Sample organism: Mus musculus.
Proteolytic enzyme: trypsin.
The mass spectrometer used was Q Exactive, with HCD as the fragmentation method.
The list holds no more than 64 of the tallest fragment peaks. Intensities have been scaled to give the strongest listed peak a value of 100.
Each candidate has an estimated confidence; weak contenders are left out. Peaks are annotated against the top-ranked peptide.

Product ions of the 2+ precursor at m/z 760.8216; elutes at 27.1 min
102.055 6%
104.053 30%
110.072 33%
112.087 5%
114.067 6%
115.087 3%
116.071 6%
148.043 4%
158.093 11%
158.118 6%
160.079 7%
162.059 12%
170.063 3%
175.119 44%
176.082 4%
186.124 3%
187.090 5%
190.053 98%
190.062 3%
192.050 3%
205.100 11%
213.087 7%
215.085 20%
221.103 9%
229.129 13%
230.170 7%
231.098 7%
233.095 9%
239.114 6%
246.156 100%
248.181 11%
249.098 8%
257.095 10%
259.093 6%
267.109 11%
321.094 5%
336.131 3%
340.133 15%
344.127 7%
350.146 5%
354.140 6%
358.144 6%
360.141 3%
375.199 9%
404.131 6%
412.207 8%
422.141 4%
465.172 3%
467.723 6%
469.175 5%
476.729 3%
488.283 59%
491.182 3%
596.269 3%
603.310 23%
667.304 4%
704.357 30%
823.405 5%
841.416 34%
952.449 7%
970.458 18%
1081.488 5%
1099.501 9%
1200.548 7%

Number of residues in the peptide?
12 residues long.

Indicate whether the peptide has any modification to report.
Yes, namely acetylation on the N-terminus and oxidation on M1.

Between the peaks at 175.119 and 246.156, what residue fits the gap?
That is a gap of 71.037, so it matches alanine (A) (residue mass 71.037).

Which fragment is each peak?
y1 (175.119), y2 (246.156), y3 (375.199), y4 (488.283), y5 (603.310), y6 (704.357), y7 (841.416), y8 (970.458), y9 (1099.501), y10 (1200.548), b1 (190.053), b2 (321.094), b3 (422.141), y1-NH3 (158.093), y2-NH3 (229.129), y7-H2O (823.405), y7-H2O 2+ (412.207), y8-H2O (952.449), y8-H2O 2+ (476.729), y9-H2O (1081.488), b2-CH4SO (257.095), b3-CH4SO (358.144), b3-H2O (404.131), a1 (162.059), int MT-CO (205.100), int TE-H2O (213.087), int MT-H2O (215.085), int HT-H2O (221.103), int TE (231.098), int MT (233.095), int HT (239.114), int EH-H2O (249.098), int EE (259.093), int EH (267.109), int HTD-H2O (336.131), int HTD (354.140), int TEE (360.141), int MTEE (491.182), immonium E (102.055), immonium M (104.053), immonium H (110.072), immonium R-NH3 (112.087)

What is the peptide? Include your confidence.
{"[Acetyl]-M[Oxidation]MTEEHTDLEAR": 0.95}

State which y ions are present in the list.
y1, y2, y3, y4, y5, y6, y7, y8, y9 and y10.

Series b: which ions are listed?
b1, b2 and b3.

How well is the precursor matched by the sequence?
Theoretical m/z 760.8214; mass error +0.2 ppm.